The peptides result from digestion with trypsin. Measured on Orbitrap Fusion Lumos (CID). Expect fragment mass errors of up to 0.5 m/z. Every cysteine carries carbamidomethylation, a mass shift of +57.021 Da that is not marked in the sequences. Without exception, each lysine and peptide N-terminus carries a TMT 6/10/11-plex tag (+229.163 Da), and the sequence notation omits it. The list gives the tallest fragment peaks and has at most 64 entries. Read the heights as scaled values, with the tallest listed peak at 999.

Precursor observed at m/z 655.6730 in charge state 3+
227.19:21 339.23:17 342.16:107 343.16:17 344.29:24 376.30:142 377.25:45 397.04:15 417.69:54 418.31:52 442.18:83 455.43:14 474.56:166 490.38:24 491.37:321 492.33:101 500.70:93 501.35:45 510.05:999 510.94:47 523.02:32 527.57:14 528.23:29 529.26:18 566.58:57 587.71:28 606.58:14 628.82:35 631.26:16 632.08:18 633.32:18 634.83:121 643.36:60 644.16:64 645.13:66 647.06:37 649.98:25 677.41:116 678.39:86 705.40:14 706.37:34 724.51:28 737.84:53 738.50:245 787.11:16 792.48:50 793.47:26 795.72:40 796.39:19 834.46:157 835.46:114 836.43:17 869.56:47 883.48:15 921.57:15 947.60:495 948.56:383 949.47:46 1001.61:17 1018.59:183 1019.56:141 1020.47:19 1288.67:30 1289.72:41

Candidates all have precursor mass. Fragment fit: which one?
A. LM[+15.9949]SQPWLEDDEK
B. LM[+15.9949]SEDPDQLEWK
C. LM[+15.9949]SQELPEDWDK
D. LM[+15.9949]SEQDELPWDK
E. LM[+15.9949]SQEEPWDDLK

It is C, LM[+15.9949]SQELPEDWDK.

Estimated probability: 0.99
Peak labels:
- 376.30: y_1
- 491.37: y_2
- 677.41: y_3
- 792.48: y_4
- 1018.59: y_6
- 510.05: y_6 2+
- 566.58: y_7 2+
- 738.50: y_10 2+
- 490.38: b_2
- 705.40: b_4
- 834.46: b_5
- 947.60: b_6
- 474.56: b_6 2+
- 523.02: b_7 2+
- 1288.67: b_9
- 737.84: b_10 2+
- 500.70: y_6-H2O 2+
- 377.25: y_1 iso1
- 492.33: y_2 iso1
- 793.47: y_4 iso1
- 948.56: b_6 iso1
- 1019.56: y_6 iso1